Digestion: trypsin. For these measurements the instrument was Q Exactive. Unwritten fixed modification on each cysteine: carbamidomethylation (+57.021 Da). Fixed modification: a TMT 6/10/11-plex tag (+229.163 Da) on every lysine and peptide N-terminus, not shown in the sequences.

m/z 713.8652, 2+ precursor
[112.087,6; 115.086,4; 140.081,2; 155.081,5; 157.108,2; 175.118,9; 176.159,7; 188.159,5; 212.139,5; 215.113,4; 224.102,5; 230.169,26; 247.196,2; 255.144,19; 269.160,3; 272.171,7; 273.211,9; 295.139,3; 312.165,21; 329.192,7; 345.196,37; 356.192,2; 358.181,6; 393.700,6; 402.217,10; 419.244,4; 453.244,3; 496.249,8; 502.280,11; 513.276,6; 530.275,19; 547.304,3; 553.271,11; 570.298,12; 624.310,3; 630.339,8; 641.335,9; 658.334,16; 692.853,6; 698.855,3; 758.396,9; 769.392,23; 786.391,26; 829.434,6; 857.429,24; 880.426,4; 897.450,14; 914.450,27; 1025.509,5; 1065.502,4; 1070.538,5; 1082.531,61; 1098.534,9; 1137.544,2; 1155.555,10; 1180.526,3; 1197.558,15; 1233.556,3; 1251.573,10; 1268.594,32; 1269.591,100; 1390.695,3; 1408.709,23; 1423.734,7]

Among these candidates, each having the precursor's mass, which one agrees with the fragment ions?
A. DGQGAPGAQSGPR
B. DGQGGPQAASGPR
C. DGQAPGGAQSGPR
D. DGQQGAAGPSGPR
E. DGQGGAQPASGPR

D

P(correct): 0.99
Fragment assignments: 175.118 -> y1, 272.171 -> y2, 329.192 -> y3, 513.276 -> y5, 570.298 -> y6, 641.335 -> y7, 769.392 -> y9, 897.450 -> y10, 1025.509 -> y11, 1082.531 -> y12, 345.196 -> b1, 402.217 -> b2, 530.275 -> b3, 658.334 -> b4, 786.391 -> b6, 857.429 -> b7, 914.450 -> b8, 1098.534 -> b10, 1155.555 -> b11, 157.108 -> y1-H2O, 255.144 -> y2-NH3, 312.165 -> y3-NH3, 496.249 -> y5-NH3, 553.271 -> y6-NH3, 624.310 -> y7-NH3, 880.426 -> y10-NH3, 1065.502 -> y12-NH3, 1137.544 -> b11-H2O, 502.280 -> a3, 630.339 -> a4, 758.396 -> a6, 829.434 -> a7, 1070.538 -> a10, 155.081 -> int. GP, 112.087 -> immonium R-NH3, 230.169 -> whole tag